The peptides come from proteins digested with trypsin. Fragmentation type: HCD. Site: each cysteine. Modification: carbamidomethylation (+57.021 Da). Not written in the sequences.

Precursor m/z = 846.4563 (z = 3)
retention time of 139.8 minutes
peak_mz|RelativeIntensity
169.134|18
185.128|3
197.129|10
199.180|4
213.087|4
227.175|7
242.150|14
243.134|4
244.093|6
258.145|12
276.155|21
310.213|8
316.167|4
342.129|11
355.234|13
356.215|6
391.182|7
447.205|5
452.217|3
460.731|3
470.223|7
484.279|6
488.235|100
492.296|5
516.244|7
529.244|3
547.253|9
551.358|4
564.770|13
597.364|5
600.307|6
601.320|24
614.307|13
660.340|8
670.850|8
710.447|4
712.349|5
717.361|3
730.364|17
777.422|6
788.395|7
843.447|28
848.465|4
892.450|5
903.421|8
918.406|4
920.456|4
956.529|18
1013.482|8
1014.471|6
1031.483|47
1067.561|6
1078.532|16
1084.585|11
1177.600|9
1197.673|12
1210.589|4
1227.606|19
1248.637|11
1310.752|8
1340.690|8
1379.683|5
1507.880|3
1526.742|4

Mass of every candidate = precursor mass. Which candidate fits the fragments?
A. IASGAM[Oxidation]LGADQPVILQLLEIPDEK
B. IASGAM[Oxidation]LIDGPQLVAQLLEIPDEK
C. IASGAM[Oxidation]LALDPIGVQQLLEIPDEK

It is A, IASGAM[Oxidation]LGADQPVILQLLEIPDEK.

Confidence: firm, 99%
Assignments:
276.155: y2
391.182: y3
488.235: y4
601.320: y5
730.364: y6
843.447: y7
956.529: y8
1084.585: y9
1197.673: y10
1310.752: y11
185.128: b2
547.253: b6
660.340: b7
717.361: b8
788.395: b9
903.421: b10
1031.483: b11
1227.606: b13
1340.690: b14
258.145: y2-H2O
470.223: y4-H2O
712.349: y6-H2O
1067.561: y9-NH3
529.244: b6-H2O
1013.482: b11-H2O
1210.589: b13-NH3
169.134: int. PV-CO
197.129: int. PV
199.180: int. IL-CO
213.087: int. PD
227.175: int. IL
242.150: int. LQ
243.134: int. LE
244.093: int. DQ
310.213: int. PVI
342.129: int. PDE
355.234: int. ILQ
484.279: int. QLLE
551.358: int. PVILQ